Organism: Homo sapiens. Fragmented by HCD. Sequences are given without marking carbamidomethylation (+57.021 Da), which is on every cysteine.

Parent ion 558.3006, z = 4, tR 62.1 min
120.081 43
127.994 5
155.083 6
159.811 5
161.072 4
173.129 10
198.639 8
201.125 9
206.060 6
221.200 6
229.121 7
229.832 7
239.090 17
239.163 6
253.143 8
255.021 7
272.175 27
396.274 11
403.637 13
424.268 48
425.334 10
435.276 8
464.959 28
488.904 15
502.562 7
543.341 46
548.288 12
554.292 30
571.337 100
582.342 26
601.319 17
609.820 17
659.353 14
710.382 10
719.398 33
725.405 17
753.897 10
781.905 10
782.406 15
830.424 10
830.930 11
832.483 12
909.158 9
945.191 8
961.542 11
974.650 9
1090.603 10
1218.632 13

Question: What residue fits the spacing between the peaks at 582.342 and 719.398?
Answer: They sit 137.056 apart, and that matches histidine (H) (residue mass 137.059).

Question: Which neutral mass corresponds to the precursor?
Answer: Neutral mass: 2229.173 Da; formula: (m/z − 1.00728) × 4.

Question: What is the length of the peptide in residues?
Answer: 19 residues in total.

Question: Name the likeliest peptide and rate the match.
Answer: GRPLFPGSTVEEQLHFIFR 99%

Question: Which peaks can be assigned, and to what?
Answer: [(435.276, "y3"), (582.342, "y4"), (719.398, "y5"), (832.483, "y6"), (1218.632, "y9"), (609.820, "y9++"), (659.353, "y10++"), (781.905, "y13++"), (830.424, "y14++"), (424.268, "b4"), (571.337, "b5"), (396.274, "a4"), (543.341, "a5"), (155.083, "int(PG)"), (173.129, "int(TV-CO)"), (201.125, "int(TV)"), (229.121, "int(VE)"), (120.081, "imm(F)"), (782.406, "y13++ 13C"), (830.930, "y14++ 13C")]

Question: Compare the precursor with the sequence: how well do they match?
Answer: From the calculated m/z, 558.2996, an error of +1.7 ppm follows.

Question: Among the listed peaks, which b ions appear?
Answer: b4 and b5.